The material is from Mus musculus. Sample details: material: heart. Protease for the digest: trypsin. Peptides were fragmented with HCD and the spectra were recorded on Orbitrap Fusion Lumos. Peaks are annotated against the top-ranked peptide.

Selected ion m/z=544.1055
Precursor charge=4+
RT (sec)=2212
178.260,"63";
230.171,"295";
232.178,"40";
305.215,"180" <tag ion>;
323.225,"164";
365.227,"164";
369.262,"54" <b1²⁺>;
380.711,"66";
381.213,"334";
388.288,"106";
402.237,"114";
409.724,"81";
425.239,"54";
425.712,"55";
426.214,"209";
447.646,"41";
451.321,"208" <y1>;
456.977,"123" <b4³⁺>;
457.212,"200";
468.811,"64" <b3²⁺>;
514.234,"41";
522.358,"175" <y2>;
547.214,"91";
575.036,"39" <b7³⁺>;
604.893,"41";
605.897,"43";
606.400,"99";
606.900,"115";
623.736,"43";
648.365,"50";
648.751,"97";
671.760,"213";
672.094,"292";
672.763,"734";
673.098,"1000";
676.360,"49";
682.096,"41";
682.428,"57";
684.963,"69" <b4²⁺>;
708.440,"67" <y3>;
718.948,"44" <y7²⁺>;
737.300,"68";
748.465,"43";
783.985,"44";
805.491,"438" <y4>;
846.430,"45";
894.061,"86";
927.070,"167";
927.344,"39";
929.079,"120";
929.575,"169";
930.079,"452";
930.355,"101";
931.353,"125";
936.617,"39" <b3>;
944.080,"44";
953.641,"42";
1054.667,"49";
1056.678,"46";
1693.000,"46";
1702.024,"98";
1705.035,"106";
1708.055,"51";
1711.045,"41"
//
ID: (tmtpro)-K(tmtpro)AQK(tmtpro)PWAK(tmtpro) - 0.99
Modified residues: a TMTpro tag on the N-terminus, a TMTpro tag on K1, a TMTpro tag on K4 and a TMTpro tag on K8; Theoretical neutral mass: 2172.3889 Da; Intensity explained: 18%; Backbone bonds with an ion: 6 of 7; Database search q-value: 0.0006; Precursor neutral mass: 2172.393 Da